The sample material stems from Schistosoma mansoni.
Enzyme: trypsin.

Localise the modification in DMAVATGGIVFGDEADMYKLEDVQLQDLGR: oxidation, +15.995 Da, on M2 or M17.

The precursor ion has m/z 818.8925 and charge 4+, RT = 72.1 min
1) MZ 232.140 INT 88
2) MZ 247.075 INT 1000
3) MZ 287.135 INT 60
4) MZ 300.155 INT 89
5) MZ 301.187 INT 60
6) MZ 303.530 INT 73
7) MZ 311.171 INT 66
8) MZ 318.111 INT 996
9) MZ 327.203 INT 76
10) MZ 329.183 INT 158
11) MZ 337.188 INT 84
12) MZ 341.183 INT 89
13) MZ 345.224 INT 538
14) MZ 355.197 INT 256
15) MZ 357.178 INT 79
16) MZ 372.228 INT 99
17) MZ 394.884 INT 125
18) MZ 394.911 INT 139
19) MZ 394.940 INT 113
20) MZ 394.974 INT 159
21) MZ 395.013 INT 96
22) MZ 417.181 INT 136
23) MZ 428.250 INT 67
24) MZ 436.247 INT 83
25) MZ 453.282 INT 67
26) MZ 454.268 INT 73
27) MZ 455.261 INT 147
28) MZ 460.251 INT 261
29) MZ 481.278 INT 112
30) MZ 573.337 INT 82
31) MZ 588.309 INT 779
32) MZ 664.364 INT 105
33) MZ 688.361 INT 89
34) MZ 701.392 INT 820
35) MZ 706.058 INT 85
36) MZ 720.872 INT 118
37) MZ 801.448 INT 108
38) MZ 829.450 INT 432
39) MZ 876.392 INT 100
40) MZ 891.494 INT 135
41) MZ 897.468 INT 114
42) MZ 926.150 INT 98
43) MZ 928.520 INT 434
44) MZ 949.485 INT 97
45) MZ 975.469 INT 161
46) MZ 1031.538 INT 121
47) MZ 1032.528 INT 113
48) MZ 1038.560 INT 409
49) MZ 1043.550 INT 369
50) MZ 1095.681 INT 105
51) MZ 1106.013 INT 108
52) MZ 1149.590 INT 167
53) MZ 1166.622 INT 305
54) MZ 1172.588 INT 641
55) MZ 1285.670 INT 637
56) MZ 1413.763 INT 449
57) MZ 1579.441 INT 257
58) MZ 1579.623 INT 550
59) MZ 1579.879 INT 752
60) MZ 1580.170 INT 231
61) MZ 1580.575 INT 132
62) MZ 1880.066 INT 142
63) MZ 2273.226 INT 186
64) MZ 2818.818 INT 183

The site is M17, that is, DMAVATGGIVFGDEADM(ox)YKLEDVQLQDLGR. It is M17, and not M2, that fits b2 at 247.075, b3 at 318.111 and b4 at 417.181.

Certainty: 99%
What each peak is: 247.08 (b2) | 318.11 (b3) | 701.39 (y6) | 588.31 (y5) | 1172.59 (y10) | 1285.67 (y11) | 345.22 (y3) | 1413.76 (y12) | 928.52 (y8) | 829.45 (y7) | 1043.55 (y9) | 460.25 (y4) | 329.18 (VATG internal) | 417.18 (b4) | 1106.01 (y19^2) | 232.14 (y2) | 357.18 (LQD internal) | 327.20 (GGIV internal) | 287.14 (ATGG internal)
Probably mixed in: SALTVQFVQGIFAEK (2+), giving 664.36 (y6) | 891.49 (y8) | 1038.56 (y9) | 1166.62 (y10)